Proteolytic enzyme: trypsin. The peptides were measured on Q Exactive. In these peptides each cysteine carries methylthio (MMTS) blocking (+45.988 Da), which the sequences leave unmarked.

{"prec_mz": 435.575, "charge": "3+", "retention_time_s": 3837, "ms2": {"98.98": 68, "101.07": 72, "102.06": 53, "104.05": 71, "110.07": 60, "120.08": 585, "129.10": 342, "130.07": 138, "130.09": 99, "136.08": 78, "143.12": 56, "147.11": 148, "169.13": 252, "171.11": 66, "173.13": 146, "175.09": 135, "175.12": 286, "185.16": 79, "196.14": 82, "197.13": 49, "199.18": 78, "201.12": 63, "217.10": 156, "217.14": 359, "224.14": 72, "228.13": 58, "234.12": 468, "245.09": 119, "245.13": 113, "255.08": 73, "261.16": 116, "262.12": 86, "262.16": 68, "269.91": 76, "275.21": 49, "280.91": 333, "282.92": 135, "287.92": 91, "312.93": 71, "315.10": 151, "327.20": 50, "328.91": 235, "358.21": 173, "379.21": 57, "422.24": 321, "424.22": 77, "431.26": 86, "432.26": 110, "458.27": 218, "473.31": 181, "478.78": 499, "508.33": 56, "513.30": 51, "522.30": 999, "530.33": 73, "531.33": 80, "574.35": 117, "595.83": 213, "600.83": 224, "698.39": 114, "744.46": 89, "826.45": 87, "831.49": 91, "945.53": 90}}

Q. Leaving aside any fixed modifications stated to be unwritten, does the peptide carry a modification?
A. No, nothing to report.

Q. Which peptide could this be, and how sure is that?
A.
#1 NFSLQTRPVSR: 0.99

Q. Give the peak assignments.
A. 101.07 [immonium Q], 120.08 [immonium F], 169.13 [PV-CO internal], 173.13 [SL-CO internal], 175.12 [y1], 197.13 [PV internal], 201.12 [SL internal], 234.12 [a2], 245.09 [b2-NH3], 262.12 [b2], 358.21 [y6^2+], 422.24 [y7^2+], 424.22 [b7^2+], 458.27 [y4], 478.78 [y8^2+], 513.30 [y9-H2O^2+], 522.30 [y9^2+], 595.83 [y10^2+], 698.39 [y6-NH3], 826.45 [y7-NH3]

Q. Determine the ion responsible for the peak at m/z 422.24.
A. The signal at m/z 422.24 corresponds to y7^2+, namely the last 7 residues (QTRPVSR), charge 2+.